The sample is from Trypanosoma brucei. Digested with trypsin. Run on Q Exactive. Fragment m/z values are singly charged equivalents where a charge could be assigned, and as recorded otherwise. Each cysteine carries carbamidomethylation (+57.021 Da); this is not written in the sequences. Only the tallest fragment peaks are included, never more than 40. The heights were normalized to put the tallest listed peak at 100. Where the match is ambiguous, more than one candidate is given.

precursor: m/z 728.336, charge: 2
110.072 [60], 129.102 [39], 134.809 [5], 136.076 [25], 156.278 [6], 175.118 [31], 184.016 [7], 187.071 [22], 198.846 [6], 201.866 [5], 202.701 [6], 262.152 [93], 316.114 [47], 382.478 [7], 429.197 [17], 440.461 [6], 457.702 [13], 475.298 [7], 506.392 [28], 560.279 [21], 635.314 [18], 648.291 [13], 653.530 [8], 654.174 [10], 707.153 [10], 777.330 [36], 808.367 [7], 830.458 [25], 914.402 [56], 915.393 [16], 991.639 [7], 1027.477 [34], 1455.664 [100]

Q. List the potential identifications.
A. ADELLHEAAEDSR, 0.99

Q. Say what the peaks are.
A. 1455.664 parent, 262.152 y2, 110.072 imm H, 914.402 y8, 316.114 b3, 777.330 y7, 1027.477 y9, 175.118 y1, 187.071 b2, 635.314 y11²⁺, 429.197 b4, 648.291 y6, 457.702 y8²⁺

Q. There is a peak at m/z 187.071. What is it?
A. At m/z 187.071: b2, corresponding to the first 2 residues (AD), charge 1+.

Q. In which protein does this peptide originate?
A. Nucleoporin (Tb07.22O10.260, Q57XP4), residues 443 to 455.

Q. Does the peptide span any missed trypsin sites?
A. No missed sites.